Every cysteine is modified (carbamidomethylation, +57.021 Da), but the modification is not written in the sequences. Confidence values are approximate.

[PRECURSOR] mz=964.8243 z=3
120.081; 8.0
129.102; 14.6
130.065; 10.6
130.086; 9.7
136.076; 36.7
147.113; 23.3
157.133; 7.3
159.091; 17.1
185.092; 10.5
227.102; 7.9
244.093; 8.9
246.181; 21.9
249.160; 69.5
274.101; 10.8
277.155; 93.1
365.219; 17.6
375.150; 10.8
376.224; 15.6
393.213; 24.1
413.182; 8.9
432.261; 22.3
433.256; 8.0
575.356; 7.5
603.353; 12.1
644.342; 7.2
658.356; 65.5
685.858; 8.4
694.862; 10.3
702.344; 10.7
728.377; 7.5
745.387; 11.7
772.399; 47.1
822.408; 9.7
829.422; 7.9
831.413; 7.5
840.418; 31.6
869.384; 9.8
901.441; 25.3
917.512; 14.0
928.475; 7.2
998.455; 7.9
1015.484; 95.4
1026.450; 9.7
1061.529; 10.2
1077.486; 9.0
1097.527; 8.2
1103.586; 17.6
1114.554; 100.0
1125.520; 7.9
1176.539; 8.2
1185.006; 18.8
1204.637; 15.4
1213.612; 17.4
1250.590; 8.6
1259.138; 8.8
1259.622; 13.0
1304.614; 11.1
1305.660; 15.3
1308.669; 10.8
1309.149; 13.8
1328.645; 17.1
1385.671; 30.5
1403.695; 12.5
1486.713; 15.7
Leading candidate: LYVGGLGKEWTTTTGDVVNENPEWVK
Posterior probability: 99%
Elemental formula: C131H198N32O42; Bonds covered: 18 of 25; Organism: Homo sapiens; Stretches of unproven order: L1-Y2, G4-L6, G7-E9, P22-E23
Peak identities:
1114.554 y(9)
1015.484 y(8)
277.155 b(2)
249.160 a(2)
658.356 y(5)
772.399 y(6)
136.076 imm(Y)
840.418 b(16) 2+
1385.671 y(12)
901.441 y(7)
147.113 y(1)
432.261 y(3)
246.181 y(2)
1103.586 b(10)
1213.612 y(10)
1328.645 y(11)
159.091 imm(W)
1486.713 y(13)
376.224 b(3)
1204.637 b(11)
129.102 y(1)-H2O
917.512 b(9)
603.353 b(6)
745.387 b(14)-H2O 2+
274.101 internal TGD
375.150 internal TTGD
694.862 b(13)-H2O 2+
130.086 y(1)-NH3
244.093 internal NE
413.182 internal PEW
1097.527 y(9)-NH3
998.455 y(8)-NH3
227.102 internal PE
575.356 a(6)
831.413 b(16)-H2O 2+
644.342 b(12)-H2O 2+

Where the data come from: Species: Homo sapiens. Recorded for this sample: material: prostate tissue, FFPE radical prostatectomy; extract: whole cell protein extract, FASP digest; method: super-SILAC spike-in, SAX fractionation, Q Exactive. The digesting enzyme was trypsin. Fragmentation type: HCD.